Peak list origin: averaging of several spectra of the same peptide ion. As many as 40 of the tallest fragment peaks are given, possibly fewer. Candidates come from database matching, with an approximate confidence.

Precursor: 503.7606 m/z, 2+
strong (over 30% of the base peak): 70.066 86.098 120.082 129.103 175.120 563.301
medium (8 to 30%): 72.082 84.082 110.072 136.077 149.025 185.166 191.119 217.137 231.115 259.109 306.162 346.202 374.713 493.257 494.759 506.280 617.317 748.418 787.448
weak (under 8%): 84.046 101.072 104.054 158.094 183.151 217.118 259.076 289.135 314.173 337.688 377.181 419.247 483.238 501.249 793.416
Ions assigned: y1+ (175.120), y2+ (306.162), y3+ (419.247), y4+ (506.280), y5+ (563.301), y6++ (346.202), y7+ (748.418), y7++ (374.713), b2+ (259.109), b5+ (501.249), y1-NH3+ (158.094), y2-NH3+ (289.135), y6-NH3++ (337.688), b5-H2O+ (483.238), a1+ (84.046), a2+ (231.115), p-H2O++ (494.759), imm(K-NH3) (84.082), imm(L/I) (86.098), imm(M) (104.054), imm(F) (120.082)
Match: Q(pyro)FGKGSIMR [99%]
Modifications: cyclisation to pyroglutamate on Q1; Monoisotopic mass: 1005.5066 Da; Matched intensity: 55%; Source protein: Protein RecA (recA, P0A7G6); Protein positions: 21-29; Organism: Escherichia coli

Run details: organism=Escherichia coli. The experiment used HCD for fragmentation.